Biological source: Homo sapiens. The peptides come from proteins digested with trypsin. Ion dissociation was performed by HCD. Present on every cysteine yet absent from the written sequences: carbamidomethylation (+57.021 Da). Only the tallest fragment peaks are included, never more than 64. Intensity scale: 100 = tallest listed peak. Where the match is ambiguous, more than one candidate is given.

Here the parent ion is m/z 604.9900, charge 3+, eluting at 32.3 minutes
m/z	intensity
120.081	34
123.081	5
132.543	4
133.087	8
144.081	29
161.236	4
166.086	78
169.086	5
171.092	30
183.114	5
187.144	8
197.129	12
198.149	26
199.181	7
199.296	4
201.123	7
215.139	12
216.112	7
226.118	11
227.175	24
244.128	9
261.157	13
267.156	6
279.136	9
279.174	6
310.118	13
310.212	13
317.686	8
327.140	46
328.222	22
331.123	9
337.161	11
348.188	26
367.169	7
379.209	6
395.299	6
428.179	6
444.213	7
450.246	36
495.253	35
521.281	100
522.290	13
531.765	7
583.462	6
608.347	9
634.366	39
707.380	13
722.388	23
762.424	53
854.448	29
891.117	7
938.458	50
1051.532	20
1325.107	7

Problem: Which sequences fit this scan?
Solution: (+43.01)-VHGLALQISENLFSNK (very strong, 99%)

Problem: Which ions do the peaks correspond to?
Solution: 120.081 (imm F), 166.086 (y3-NH3^2+), 169.086 (b3^2+), 183.114 (int. IS-H2O), 201.123 (int. IS), 244.128 (y2-NH3), 261.157 (y2), 317.686 (b6^2+), 331.123 (int. SEN), 337.161 (b3), 348.188 (y3), 379.209 (int. HGLA), 450.246 (b4), 495.253 (y4), 521.281 (b5), 608.347 (y5), 634.366 (b6), 722.388 (y6), 762.424 (b7), 938.458 (y8), 1051.532 (y9)

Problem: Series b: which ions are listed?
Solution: b3, b4, b5, b6 and b7.

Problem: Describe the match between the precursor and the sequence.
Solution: The computed m/z is 604.9916; the error is therefore -2.7 ppm.